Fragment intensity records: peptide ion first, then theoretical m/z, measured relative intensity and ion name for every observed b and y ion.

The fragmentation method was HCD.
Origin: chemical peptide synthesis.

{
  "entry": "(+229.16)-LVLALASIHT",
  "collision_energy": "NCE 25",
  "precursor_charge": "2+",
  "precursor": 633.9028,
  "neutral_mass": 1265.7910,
  "m_z": [1010.681, 897.597, 810.565, 739.528, 626.444, 574.374, 555.407, 457.241, 257.124],
  "height": [7.0, 25.0, 9.0, 10.0, 6.0, 100.0, 5.0, 7.0, 69.0],
  "annotation": ["b8", "b7", "b6", "b5", "b4", "b9 2+", "b3", "y4", "y2"]
}

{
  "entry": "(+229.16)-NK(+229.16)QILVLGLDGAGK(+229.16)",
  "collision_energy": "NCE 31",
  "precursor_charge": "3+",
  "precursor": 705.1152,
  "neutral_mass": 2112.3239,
  "m_z": [1324.872, 1267.850, 1171.725, 1154.766, 1058.641, 1055.698, 959.572, 942.614, 885.566, 869.535, 846.488, 841.024, 829.530, 805.506, 789.467, 776.995, 719.482, 676.383, 662.939, 634.429, 577.887, 561.356, 528.352, 504.334, 480.290, 471.810, 433.297, 423.748, 415.268, 376.276, 351.239, 344.213],
  "height": [2.0, 2.0, 5.0, 6.0, 10.0, 4.0, 25.0, 5.0, 1.0, 3.0, 48.0, 12.0, 2.0, 11.0, 12.0, 42.0, 24.0, 39.0, 59.0, 73.0, 100.0, 45.0, 63.0, 9.0, 3.0, 28.0, 26.0, 1.0, 9.0, 5.0, 2.0, 1.0],
  "annotation": ["b8", "b7", "y10", "b6", "y9", "b5", "y8", "b4", "y13 2+", "b13 2+", "y7", "b12 2+", "b3", "b11 2+", "y6", "b10 2+", "b9 2+", "y5", "b8 2+", "b7 2+", "b6 2+", "y4", "b5 2+", "y3", "y8 2+", "b4 2+", "y2", "y7 2+", "b3 2+", "y1", "b2 2+", "b1"]
}

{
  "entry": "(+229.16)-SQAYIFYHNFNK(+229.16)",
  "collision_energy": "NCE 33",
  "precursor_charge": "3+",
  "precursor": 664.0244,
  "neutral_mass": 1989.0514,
  "m_z": [1198.621, 1102.577, 1051.552, 939.514, 888.489, 792.445, 751.430, 750.877, 679.361, 677.343, 637.387, 620.322, 599.814, 526.280, 516.298, 490.319, 444.748, 376.276, 376.219, 317.202],
  "height": [5.0, 49.0, 10.0, 82.0, 34.0, 85.0, 100.0, 7.0, 69.0, 35.0, 74.0, 26.0, 8.0, 12.0, 27.0, 47.0, 43.0, 44.0, 4.0, 6.0],
  "annotation": ["y7", "b7", "y6", "b6", "y5", "b5", "y4", "b10 2+", "b4", "b9 2+", "y3", "b8 2+", "y7 2+", "y6 2+", "b3", "y2", "y5 2+", "y1", "y4 2+", "b1"]
}

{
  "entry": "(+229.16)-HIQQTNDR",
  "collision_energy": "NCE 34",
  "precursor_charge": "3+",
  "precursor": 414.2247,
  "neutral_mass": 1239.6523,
  "m_z": [761.354, 633.295, 608.372, 505.237, 480.313, 368.719, 367.229, 304.690, 290.146, 240.660, 184.118, 175.119],
  "height": [7.0, 23.0, 10.0, 32.0, 35.0, 3.0, 100.0, 19.0, 4.0, 3.0, 9.0, 25.0],
  "annotation": ["y6", "y5", "b3", "y4", "b2", "b4 2+", "b1", "b3 2+", "y2", "b2 2+", "b1 2+", "y1"]
}

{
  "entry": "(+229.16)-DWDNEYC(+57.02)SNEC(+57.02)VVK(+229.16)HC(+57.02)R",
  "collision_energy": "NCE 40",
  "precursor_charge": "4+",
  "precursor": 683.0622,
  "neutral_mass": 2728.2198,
  "m_z": [1187.634, 1052.452, 1027.603, 928.535, 920.926, 889.389, 839.395, 829.466, 760.346, 759.379, 715.863, 658.842, 646.303, 594.321, 531.276, 514.305, 472.209, 464.771, 415.237, 345.197, 335.150, 175.119],
  "height": [3.0, 5.0, 3.0, 6.0, 4.0, 54.0, 18.0, 7.0, 64.0, 32.0, 12.0, 13.0, 100.0, 22.0, 22.0, 12.0, 19.0, 13.0, 11.0, 69.0, 18.0, 35.0],
  "annotation": ["y7", "b6", "y6", "y5", "y12 2+", "b5", "y11 2+", "y4", "b4", "y10 2+", "y9 2+", "y8 2+", "b3", "y7 2+", "b2", "y6 2+", "y3", "y5 2+", "y4 2+", "b1", "y2", "y1"]
}

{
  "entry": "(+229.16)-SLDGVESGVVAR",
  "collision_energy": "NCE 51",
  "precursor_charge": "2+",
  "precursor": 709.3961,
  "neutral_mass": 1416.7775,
  "m_z": [974.499, 917.478, 873.479, 830.446, 717.389, 701.403, 602.335, 588.346, 545.313, 501.314, 444.293, 430.286, 345.224, 317.202, 246.156, 175.119],
  "height": [6.0, 6.0, 10.0, 14.0, 2.0, 26.0, 72.0, 12.0, 64.0, 4.0, 2.0, 17.0, 8.0, 61.0, 17.0, 100.0],
  "annotation": ["b8", "b7", "y9", "b6", "y7", "b5", "b4", "y6", "b3", "y5", "y4", "b2", "y3", "b1", "y2", "y1"]
}

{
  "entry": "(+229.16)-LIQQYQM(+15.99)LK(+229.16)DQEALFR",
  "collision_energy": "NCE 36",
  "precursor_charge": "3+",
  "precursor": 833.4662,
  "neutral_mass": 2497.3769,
  "m_z": [1348.779, 1235.695, 1162.640, 1150.613, 1089.106, 1078.572, 1032.564, 1022.030, 1003.577, 997.045, 958.001, 893.972, 878.437, 875.519, 868.495, 810.981, 763.410, 748.411, 712.456, 674.893, 635.351, 618.351, 584.397, 506.309, 456.338, 435.271, 343.254, 322.187, 175.119],
  "height": [6.8, 12.3, 8.2, 2.7, 5.5, 9.6, 15.1, 4.1, 23.3, 8.2, 2.7, 2.7, 27.4, 27.4, 13.7, 5.5, 100.0, 4.1, 57.5, 15.1, 6.8, 9.6, 47.9, 42.5, 57.5, 9.6, 83.5, 11.0, 60.3],
  "annotation": ["y9", "y8", "b15 2+", "b7", "b14 2+", "y15 2+", "b13 2+", "y14 2+", "b6", "b12 2+", "y13 2+", "y12 2+", "y7", "b5", "b10 2+", "b9 2+", "y6", "y10 2+", "b4", "y9 2+", "y5", "y8 2+", "b3", "y4", "b2", "y3", "b1", "y2", "y1"]
}

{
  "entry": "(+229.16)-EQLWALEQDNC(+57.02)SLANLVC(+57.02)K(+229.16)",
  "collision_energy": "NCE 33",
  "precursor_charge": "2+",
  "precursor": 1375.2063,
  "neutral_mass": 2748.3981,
  "m_z": [1407.729, 1342.684, 1227.657, 1133.655, 1099.599, 1046.623, 970.556, 933.539, 862.502, 857.472, 786.435, 748.459, 635.375, 600.355, 536.306, 487.271, 376.276, 359.213],
  "height": [21.1, 21.1, 10.5, 15.8, 47.4, 15.8, 63.1, 42.1, 36.8, 94.7, 89.5, 26.3, 57.9, 94.7, 100.0, 63.1, 42.1, 26.3],
  "annotation": ["y10", "b9", "b8", "y8", "b7", "y7", "b6", "y6", "y5", "b5", "b4", "y4", "y3", "b3", "y2", "b2", "y1", "b1"]
}

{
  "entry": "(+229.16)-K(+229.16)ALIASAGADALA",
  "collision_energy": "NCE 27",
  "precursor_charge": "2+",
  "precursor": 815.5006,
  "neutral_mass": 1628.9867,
  "m_z": [1356.825, 1241.798, 1170.761, 1113.740, 1042.703, 955.670, 884.633, 770.977, 714.435, 678.916, 658.465, 621.403, 587.428, 585.884, 557.373, 521.855, 203.139],
  "height": [1.0, 1.0, 1.0, 2.0, 2.0, 3.0, 3.0, 36.0, 100.0, 88.0, 1.0, 13.0, 1.0, 10.0, 8.0, 5.0, 3.0],
  "annotation": ["b10", "b9", "b8", "b7", "b6", "b5", "b4", "b12 2+", "b11 2+", "b10 2+", "b2", "b9 2+", "b1", "b8 2+", "b7 2+", "b6 2+", "y2"]
}

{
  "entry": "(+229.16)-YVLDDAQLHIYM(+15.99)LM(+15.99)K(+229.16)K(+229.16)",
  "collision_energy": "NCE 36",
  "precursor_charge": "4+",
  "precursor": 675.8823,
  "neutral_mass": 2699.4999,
  "m_z": [1147.620, 1034.536, 933.541, 906.477, 854.434, 835.440, 833.993, 780.917, 777.451, 720.413, 708.922, 699.385, 652.380, 642.843, 622.696, 605.386, 570.848, 518.636, 492.302, 440.788, 393.234, 376.276, 367.270],
  "height": [71.4, 91.4, 5.7, 51.4, 2.9, 100.0, 5.7, 8.6, 11.4, 37.1, 20.0, 25.7, 28.6, 62.8, 5.7, 20.0, 5.7, 11.4, 25.7, 2.9, 14.3, 25.7, 5.7],
  "annotation": ["b8", "b7", "y11 2+", "b6", "b12 2+", "b5", "y9 2+", "b11 2+", "y8 2+", "b4", "y7 2+", "b10 2+", "y6 2+", "b9 2+", "y11 3+", "b3", "y5 2+", "y8 3+", "b2", "y3 2+", "b1", "y1", "y2 2+"]
}

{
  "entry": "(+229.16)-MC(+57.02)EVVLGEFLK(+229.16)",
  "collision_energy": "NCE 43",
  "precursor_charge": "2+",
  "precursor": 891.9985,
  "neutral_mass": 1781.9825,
  "m_z": [1147.569, 1034.645, 1018.526, 961.505, 935.576, 848.421, 822.492, 765.471, 749.352, 650.284, 636.428, 521.241, 489.360, 376.276, 361.211],
  "height": [3.0, 2.0, 5.0, 6.0, 4.0, 23.0, 7.0, 2.0, 52.0, 100.0, 10.0, 34.0, 13.0, 38.0, 38.0],
  "annotation": ["b8", "y7", "b7", "b6", "y6", "b5", "y5", "y4", "b4", "b3", "y3", "b2", "y2", "y1", "b1"]
}